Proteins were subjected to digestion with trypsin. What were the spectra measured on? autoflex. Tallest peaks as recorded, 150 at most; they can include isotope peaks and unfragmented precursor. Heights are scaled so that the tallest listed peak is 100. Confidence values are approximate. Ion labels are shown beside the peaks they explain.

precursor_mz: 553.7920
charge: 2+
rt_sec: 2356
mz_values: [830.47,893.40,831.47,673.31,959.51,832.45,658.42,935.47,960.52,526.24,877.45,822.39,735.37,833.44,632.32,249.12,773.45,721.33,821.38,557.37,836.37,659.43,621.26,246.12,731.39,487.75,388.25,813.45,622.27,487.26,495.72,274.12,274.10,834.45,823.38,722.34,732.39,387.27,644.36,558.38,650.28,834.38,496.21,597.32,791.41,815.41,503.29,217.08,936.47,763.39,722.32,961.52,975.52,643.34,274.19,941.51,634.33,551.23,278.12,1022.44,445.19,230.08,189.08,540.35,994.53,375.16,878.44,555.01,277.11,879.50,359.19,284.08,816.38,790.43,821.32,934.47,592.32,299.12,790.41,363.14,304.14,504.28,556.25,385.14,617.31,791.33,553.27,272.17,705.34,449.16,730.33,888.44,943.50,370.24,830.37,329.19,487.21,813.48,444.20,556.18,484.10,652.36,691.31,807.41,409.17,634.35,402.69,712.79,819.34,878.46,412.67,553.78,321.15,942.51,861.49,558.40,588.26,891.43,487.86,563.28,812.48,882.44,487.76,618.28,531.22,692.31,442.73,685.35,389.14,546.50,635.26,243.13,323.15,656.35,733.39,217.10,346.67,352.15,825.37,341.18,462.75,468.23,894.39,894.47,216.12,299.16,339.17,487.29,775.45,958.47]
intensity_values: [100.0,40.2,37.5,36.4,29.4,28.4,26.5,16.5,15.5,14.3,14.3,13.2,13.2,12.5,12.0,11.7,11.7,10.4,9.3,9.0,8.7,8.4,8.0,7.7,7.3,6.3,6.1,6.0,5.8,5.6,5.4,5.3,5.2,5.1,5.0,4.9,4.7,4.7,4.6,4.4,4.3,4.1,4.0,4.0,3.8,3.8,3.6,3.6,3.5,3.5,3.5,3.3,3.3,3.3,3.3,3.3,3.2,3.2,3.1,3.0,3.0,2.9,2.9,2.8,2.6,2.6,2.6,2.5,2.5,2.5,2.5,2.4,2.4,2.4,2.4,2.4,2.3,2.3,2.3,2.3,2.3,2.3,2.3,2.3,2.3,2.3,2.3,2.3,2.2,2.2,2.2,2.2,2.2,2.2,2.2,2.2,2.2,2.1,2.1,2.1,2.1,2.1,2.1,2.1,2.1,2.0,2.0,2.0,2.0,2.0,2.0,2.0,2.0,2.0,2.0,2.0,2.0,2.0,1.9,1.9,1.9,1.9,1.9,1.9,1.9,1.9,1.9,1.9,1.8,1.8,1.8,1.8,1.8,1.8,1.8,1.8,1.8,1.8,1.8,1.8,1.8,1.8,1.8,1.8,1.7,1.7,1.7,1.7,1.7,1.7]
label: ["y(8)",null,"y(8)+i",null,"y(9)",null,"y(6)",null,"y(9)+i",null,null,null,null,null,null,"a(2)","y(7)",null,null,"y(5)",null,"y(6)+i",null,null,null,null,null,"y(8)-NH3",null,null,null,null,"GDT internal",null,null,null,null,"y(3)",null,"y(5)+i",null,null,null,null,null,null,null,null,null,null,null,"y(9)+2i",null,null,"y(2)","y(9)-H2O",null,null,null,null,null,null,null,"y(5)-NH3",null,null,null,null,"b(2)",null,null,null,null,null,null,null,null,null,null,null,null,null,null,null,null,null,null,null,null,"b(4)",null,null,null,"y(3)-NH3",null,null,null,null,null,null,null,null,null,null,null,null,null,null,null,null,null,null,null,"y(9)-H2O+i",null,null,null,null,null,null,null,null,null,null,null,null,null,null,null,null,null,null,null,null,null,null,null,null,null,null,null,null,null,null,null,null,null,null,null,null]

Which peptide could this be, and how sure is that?
FEGDTGLIVR
Confidence: 0.99
Alternative assignments: nothing close

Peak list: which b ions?
b2 and b4.

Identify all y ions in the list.
y2, y3, y5, y6, y7, y8 and y9.